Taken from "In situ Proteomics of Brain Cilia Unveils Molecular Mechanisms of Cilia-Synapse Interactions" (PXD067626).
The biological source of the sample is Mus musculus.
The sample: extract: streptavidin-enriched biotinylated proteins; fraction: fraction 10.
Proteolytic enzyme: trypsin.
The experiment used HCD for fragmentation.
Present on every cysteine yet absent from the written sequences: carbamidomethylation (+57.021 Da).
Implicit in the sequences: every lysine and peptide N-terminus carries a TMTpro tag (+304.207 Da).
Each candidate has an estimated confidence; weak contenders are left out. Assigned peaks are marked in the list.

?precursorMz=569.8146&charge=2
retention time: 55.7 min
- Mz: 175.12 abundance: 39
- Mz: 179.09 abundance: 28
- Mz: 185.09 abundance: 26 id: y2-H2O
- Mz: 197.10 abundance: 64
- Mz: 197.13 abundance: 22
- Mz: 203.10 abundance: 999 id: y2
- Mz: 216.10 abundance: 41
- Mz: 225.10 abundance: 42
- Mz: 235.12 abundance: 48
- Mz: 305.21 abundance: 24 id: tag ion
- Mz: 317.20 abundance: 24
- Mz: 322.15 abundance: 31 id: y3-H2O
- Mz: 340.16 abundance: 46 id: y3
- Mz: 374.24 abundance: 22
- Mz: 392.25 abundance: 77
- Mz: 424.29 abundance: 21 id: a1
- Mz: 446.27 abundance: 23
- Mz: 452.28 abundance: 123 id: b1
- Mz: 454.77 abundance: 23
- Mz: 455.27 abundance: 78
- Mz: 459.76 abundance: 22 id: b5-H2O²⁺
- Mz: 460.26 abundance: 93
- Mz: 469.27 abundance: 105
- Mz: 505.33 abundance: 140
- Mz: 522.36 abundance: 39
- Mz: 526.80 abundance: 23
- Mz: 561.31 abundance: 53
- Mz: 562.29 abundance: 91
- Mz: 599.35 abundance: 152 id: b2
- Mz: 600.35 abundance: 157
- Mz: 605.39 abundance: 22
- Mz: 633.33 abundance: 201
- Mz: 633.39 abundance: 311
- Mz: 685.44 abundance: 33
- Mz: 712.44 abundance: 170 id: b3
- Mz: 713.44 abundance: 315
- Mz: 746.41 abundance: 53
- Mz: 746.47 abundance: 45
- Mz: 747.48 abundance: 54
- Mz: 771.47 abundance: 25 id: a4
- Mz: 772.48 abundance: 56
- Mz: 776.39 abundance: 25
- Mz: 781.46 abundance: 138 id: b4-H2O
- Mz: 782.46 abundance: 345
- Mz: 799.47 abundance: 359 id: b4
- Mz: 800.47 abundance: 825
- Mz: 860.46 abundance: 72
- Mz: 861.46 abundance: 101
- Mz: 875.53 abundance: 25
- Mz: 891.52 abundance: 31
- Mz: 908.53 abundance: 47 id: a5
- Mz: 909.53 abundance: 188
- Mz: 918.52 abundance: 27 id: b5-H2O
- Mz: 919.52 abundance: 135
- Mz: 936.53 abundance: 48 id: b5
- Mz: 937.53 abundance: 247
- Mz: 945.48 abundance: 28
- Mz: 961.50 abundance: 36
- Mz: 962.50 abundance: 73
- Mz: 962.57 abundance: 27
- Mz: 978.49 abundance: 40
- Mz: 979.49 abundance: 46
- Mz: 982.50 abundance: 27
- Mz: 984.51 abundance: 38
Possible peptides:
1. FFLSHPS (confidence 0.95)
Formula: C49[13C]7H80N10[15N]2O13; Error: +0.3 ppm; Bonds covered: 5 of 6; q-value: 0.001; Organism: Mus musculus; Precursor neutral mass: 1137.615 Da; Termini: one end was not made by the enzyme; Stretches of unproven order: P6-S7